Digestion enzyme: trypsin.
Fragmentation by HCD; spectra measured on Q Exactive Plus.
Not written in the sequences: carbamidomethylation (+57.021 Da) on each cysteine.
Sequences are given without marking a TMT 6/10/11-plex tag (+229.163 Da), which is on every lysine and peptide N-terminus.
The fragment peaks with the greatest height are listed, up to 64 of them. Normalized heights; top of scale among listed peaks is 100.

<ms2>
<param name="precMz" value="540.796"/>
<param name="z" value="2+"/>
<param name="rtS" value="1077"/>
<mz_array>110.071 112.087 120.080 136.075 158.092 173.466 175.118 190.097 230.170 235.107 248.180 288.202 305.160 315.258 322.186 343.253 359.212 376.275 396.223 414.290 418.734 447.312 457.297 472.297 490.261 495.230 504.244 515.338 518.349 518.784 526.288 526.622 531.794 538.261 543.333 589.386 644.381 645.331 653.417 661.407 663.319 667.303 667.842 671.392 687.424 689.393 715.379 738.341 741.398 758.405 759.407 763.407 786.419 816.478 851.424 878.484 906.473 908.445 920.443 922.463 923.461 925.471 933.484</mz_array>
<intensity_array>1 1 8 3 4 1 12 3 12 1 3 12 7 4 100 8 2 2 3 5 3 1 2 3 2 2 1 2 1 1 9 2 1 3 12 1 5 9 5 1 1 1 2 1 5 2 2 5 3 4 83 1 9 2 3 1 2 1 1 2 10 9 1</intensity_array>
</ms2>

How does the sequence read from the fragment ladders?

The precursor has m/z 540.796 and charge 2+, which gives a neutral mass of 1079.577 Da.

The y ladder begins at 19.018 (water plus a proton) and is read from the C-terminus:
y1 175.118: +156.100 = R
y2 322.186: +147.068 = F
y4 538.261: +216.075 = a gap consistent with D + T, or E + S
y5 667.303: +129.042 = E
y6 738.341: +71.038 = A
Remaining mass between the last y ion and MH+: 342.24 = L/I with the terminal +229.16

The b series goes from the N-terminus, and its starting value is a proton (1.007):
b1 343.253: +342.246 = L/I with the terminal +229.16
b2 414.290: +71.037 = A
b3 543.333: +129.043 = E
b4 644.381: +101.048 = T
b5 759.407: +115.026 = D
b6 906.473: +147.066 = F
End of the b ladder to MH+ - H2O: 156.10 = R

Sequence matched: LAETDFR (theoretical mass 1079.581 Da). Caveat: nothing in these steps tells L from I.

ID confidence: 98%
Annotated peaks:
- 175.12: y1
- 322.19: y2
- 538.26: y4
- 667.30: y5
- 738.34: y6
- 343.25: b1
- 414.29: b2
- 543.33: b3
- 644.38: b4
- 759.41: b5
- 906.47: b6
- 158.09: y1-17
- 305.16: y2-17
- 741.40: b5-18
- 315.26: a1
- 515.34: a3
- 878.48: a6
- 531.79: parent-18(2+)
- 112.09: immonium R-17
- 120.08: immonium F
- 230.17: tag ion